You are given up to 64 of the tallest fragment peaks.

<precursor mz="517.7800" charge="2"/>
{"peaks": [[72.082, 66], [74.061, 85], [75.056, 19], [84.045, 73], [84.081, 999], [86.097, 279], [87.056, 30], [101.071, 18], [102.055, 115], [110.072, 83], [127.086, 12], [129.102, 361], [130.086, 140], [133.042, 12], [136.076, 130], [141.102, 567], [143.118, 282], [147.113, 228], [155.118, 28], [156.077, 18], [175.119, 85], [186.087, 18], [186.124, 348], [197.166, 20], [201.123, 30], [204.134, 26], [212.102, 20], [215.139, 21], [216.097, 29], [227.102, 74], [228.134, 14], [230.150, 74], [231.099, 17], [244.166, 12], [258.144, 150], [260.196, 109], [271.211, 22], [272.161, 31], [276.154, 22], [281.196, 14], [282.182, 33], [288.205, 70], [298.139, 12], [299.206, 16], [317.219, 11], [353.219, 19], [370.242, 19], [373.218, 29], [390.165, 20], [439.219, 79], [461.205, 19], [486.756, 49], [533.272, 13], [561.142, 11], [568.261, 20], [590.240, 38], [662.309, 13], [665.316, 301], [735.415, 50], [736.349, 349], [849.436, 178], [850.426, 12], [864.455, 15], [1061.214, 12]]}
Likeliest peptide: [+57.0215]-KLAPEYEK
Reliability: moderate, 80%
Also possible: K[+57.0215]LAPEYEK (very weak, 10%)
These differ only in where the modification sits.
Precursor neutral mass: 1033.545 Da
Assigned peaks, assuming the first:
- E-H2O immonium, 84.045
- K-NH3 immonium, 84.081
- L/I immonium, 86.097
- E immonium, 102.055
- y1-H2O, 129.102
- y1-NH3, 130.086
- Y immonium, 136.076
- y1, 147.113
- b1, 186.124
- y2-H2O, 258.144
- a2, 271.211
- y2, 276.154
- b2-H2O, 281.196
- b2-NH3, 282.182
- internal-APE, 298.139
- b2, 299.206
- b3-NH3, 353.219
- b3, 370.242
- internal-PEY, 390.165
- y3, 439.219
- internal-APEY, 461.205
- y4, 568.261
- y5, 665.316
- y6, 736.349
- y7, 849.436

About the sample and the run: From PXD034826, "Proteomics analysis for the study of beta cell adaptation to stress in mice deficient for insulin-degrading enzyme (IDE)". The biological material was derived from Mus musculus. For digestion, trypsin was used. Acquisition instrument: timsTOF. Peaks come from MaxQuant's processed lists, in which most multiply charged fragments are given as 1+.